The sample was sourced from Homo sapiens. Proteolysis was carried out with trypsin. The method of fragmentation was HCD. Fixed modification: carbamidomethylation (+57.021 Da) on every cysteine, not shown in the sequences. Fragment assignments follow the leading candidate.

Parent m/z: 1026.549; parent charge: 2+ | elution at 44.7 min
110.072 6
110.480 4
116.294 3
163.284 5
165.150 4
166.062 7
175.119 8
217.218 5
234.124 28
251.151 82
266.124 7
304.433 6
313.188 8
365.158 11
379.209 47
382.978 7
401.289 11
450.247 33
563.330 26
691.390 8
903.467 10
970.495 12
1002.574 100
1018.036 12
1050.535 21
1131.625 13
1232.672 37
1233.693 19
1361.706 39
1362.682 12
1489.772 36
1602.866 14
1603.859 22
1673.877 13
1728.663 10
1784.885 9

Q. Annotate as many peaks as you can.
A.
* 110.072 = imm(H)
* 175.119 = y1
* 251.151 = b2
* 266.124 = int HQ
* 313.188 = int QAL
* 379.209 = b3
* 401.289 = y3
* 450.247 = b4
* 563.330 = b5
* 691.390 = b6
* 903.467 = b8-H2O
* 1002.574 = y8
* 1018.036 = precursor-NH3++
* 1131.625 = y9
* 1232.672 = y10
* 1361.706 = y11
* 1489.772 = y12
* 1602.866 = y13
* 1603.859 = y13 isotope
* 1673.877 = y14

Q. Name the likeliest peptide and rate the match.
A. LHQALQETEPNYQVLIR (prob. 99%)

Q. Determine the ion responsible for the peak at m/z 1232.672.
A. m/z 1232.672 corresponds to y10, i.e. the last 10 residues (TEPNYQVLIR), charge 1+.

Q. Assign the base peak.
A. For m/z 1002.574, the assignment is y8: the last 8 residues (PNYQVLIR), charge 1+.

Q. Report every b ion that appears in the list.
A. b2, b3, b4, b5 and b6.

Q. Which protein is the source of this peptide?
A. Annexin A9 (ANXA9, O76027), residues 279 to 295.